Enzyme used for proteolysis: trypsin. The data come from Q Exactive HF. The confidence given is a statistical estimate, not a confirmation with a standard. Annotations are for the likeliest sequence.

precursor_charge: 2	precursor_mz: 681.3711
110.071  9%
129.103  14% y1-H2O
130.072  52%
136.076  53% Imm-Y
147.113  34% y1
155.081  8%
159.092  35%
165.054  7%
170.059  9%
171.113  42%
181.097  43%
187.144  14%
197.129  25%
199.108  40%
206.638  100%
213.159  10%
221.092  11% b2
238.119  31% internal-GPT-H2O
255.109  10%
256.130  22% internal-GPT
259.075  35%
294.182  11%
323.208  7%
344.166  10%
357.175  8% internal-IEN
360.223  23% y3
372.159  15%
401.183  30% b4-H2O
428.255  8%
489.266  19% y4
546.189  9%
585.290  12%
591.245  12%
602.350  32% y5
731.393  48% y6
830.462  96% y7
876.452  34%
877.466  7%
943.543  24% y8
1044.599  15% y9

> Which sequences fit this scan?
YGPTIVEIENVK
Posterior probability: 0.99

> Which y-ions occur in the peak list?
y1, y3, y4, y5, y6, y7, y8 and y9.

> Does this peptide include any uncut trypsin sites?
It has none.